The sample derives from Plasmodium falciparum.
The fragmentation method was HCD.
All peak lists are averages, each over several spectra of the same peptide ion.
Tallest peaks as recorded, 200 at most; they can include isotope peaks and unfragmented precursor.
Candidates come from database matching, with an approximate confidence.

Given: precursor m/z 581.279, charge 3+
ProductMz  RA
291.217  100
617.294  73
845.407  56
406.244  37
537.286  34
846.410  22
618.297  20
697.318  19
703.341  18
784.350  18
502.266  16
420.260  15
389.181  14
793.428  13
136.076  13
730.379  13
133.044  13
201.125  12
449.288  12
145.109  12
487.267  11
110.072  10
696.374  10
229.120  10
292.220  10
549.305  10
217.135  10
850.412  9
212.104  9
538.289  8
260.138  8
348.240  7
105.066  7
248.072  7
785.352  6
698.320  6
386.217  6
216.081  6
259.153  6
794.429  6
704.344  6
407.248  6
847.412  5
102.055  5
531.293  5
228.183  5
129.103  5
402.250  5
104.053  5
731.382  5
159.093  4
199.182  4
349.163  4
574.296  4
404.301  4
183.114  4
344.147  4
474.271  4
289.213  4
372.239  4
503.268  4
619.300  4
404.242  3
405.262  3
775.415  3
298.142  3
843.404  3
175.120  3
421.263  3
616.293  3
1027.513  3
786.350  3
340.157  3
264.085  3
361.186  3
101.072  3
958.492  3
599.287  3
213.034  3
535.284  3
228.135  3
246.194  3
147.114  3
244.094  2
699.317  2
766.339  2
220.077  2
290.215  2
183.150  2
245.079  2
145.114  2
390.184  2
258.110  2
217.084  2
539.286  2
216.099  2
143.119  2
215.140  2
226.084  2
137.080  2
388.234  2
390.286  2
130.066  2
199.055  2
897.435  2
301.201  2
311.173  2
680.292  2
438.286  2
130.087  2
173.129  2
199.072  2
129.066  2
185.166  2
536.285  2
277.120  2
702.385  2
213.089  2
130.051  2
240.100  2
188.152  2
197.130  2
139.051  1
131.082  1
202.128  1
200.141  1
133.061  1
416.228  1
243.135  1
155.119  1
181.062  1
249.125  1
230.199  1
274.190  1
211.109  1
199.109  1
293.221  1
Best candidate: (+144.10)-DELDIDLSC(+57.02)MDK(+144.10) 99%
Formula: C66[13C]6H120N16[15N]2O27S2
Theoretical neutral mass: 1740.8154 Da
Explained intensity: 64%
Species: Plasmodium falciparum
Order not fixed by the main ion series: none
Ion assignments:
102.055	imm E
104.053	imm M
133.044	imm C(cam)
145.109	cleaved tag
173.129	int LS-CO
183.114	int LS-H2O
201.125	int LS
202.128	int LS M+1
215.140	int EL-CO
220.077	int SC(+57.02)-CO
229.120	int LD
243.135	int EL
248.072	int SC(+57.02)
260.138	b1
274.190	y1-NH3
291.217	y1
292.220	y1 M+1
293.221	y1 M+2
340.157	y4-H2O²⁺
344.147	int DID
349.163	y4²⁺
361.186	a2
388.234	y2-H2O
389.181	b2
390.184	b2 M+1
406.244	y2
407.248	y2 M+1
474.271	a3
502.266	b3
503.268	b3 M+1
537.286	y3
538.289	y3 M+1
539.286	y3 M+2
599.287	b4-H2O
617.294	b4
618.297	b4 M+1
619.300	b4 M+2
680.292	y4-NH3
697.318	y4
698.320	y4 M+1
699.317	y4 M+2
702.385	a5
730.379	b5
731.382	b5 M+1
766.339	y5-H2O
784.350	y5
785.352	y5 M+1
786.350	y5 M+2
845.407	b6
846.410	b6 M+1
847.412	b6 M+2
897.435	y6
958.492	b7
1027.513	b8-H2O